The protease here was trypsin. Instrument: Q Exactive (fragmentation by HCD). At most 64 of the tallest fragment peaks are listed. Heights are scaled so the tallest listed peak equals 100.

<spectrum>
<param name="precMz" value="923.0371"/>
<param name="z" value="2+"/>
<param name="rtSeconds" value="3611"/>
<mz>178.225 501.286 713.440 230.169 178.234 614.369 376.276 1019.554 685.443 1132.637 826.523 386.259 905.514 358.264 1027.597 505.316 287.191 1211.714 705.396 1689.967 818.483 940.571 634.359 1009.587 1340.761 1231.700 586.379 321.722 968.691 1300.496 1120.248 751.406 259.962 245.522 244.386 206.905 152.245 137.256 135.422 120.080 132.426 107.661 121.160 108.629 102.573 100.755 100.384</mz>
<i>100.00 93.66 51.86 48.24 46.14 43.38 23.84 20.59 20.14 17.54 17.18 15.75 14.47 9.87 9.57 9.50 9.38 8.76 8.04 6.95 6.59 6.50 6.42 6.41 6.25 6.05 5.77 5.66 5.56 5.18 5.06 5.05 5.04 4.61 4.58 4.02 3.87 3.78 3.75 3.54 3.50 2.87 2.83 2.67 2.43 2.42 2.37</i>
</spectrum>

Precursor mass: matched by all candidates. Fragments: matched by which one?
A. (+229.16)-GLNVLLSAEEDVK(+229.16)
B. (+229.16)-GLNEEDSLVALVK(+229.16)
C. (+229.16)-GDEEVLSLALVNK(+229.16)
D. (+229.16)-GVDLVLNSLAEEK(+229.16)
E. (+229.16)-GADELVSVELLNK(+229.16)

The peptide is (+229.16)-GVDLVLNSLAEEK(+229.16) (D). Matching b and y ions: 2 for A, 2 for B, 2 for C, 19 for D and 2 for E.

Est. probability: 0.99
Peak annotations: [(230.169, "whole tag"), (287.191, "b1"), (358.264, "a2"), (376.276, "y1"), (386.259, "b2"), (501.286, "b3"), (505.316, "y2"), (614.369, "b4"), (634.359, "y3"), (685.443, "a5"), (705.396, "y4"), (713.440, "b5"), (818.483, "y5"), (826.523, "b6"), (905.514, "y6"), (940.571, "b7"), (1009.587, "b8-H2O"), (1019.554, "y7"), (1027.597, "b8"), (1132.637, "y8"), (1211.714, "b10"), (1231.700, "y9"), (1340.761, "b11")]